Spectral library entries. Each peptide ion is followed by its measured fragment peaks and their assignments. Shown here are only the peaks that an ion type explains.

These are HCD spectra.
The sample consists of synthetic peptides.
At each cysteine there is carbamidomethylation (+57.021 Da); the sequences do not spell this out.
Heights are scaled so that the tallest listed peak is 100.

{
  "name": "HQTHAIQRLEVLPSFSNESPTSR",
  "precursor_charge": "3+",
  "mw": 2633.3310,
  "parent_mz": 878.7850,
  "ions": [[110.071, 7, "H immonium"], [248.114, 2, "b(2)-H2O"], [249.098, 4, "b(2)-NH3"], [266.125, 27, "b(2)"], [367.174, 6, "b(3)"], [460.252, 3, "y(4)"], [543.304, 3, "b(9)++"], [547.284, 9, "y(5)"], [575.271, 3, "b(5)"], [604.781, 25, "y(11)++"], [607.822, 14, "b(10)++"], [648.849, 2, "b(11)-NH3++"], [657.358, 27, "b(11)++"], [661.324, 5, "y(12)++"], [688.353, 3, "b(6)"], [705.391, 3, "b(12)-NH3++"], [713.900, 100, "b(12)++"], [762.426, 4, "b(13)++"], [762.926, 4, "b(13)++ M+1"], [790.373, 3, "y(7)"], [805.941, 4, "b(14)++"], [833.098, 12, "y(22)+++"], [870.470, 7, "b(15)-H2O++"], [872.781, 49, "parent-H2O+++"], [873.115, 87, "parent-NH3+++"], [909.975, 3, "y(16)++"], [922.992, 2, "b(16)++"], [923.496, 4, "b(16)++ M+1"], [974.001, 4, "y(17)++"], [1024.467, 4, "y(9)"], [1030.543, 7, "y(18)++"], [1044.539, 8, "b(18)++"], [1066.053, 8, "y(19)++"], [1111.500, 4, "y(10)"], [1134.591, 13, "y(20)++"], [1176.602, 2, "y(21)-NH3++"], [1185.116, 43, "y(21)++"], [1208.555, 51, "y(11)"], [1249.140, 5, "y(22)++"], [1249.641, 12, "y(22)++ M+1"], [1313.712, 2, "b(11)"], [1321.647, 7, "y(12)"], [1420.711, 4, "y(13)"], [1426.803, 9, "b(12)"]]
}
Estimated confidence: high